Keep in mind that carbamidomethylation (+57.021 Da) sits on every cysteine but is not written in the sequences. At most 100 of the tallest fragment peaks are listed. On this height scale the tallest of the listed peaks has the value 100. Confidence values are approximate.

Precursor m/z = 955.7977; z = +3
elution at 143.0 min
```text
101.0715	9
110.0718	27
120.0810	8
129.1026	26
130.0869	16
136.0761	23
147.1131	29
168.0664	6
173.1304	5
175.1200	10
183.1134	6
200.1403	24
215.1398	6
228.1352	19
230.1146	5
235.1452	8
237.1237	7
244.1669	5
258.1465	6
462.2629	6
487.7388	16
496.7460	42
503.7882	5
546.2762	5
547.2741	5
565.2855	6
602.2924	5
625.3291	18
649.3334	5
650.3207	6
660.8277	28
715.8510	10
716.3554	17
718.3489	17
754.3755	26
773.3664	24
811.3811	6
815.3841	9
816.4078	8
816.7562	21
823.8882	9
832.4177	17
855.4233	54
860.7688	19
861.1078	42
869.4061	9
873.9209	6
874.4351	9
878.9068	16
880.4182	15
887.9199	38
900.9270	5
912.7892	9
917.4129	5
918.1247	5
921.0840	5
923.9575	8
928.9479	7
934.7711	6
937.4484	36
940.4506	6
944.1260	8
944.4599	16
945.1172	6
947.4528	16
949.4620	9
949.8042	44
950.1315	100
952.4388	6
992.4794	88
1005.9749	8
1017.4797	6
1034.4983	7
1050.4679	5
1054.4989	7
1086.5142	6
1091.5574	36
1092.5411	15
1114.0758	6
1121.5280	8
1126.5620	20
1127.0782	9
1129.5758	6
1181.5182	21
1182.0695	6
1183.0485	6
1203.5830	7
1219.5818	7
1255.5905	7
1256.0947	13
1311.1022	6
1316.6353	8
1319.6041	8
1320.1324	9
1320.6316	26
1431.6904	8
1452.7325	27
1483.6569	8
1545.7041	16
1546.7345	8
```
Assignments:
- y1 +R, 175.1200
- y4 +SSL, 462.2629
- y5 +Y, 625.3291
- y6 +E, 754.3755
- y7 +T, 855.4233
- y8 +H, 992.4794
- y8++, 496.7460
- y9 +V, 1091.5574
- y9++, 546.2762
- y11 +TQ, 1320.6316
- y11++, 660.8277
- y12++ +D, 718.3489
- y19++, 1182.0695
- y20++ +F, 1255.5905
- y21++ +Q, 1319.6041
- b2 +NL, 228.1352
- b8, 1129.5758
- b8++, 565.2855
- b11++ +SVD, 715.8510
- b12 +D, 1545.7041
- b12++, 773.3664
- b13++ +T, 823.8882
- b14++ +Q, 887.9199
- b15++ +V, 937.4484
- b16++ +H, 1005.9749
- y8-H2O++, 487.7388
- y21-NH3++, 1311.1022
- b10-H2O++, 649.3334
- b13-NH3++, 815.3841
- b14-H2O++, 878.9068
- b15-NH3++, 928.9479
- a2, 200.1403
- prec-H2O+++, 949.8042
- prec-NH3+++, 950.1315
- internal TQ, 230.1146
- immonium Q, 101.0715
- immonium H, 110.0718
- immonium F, 120.0810
- immonium Y, 136.0761
- y20++ isotope, 1256.0947
Best match: NLQFHRFWSVDDTQVHTEYSSLR 0.99
Chemical formula: C128H185N37O39; Error: +2.9 ppm; Cleavages seen: 14 of 22; Protein: 4-hydroxyphenylpyruvate dioxygenase (HPD, P32754); Measured neutral mass: 2864.371 Da

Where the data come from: Organism: Homo sapiens. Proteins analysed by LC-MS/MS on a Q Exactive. The digestion used trypsin. Fragmentation used: HCD.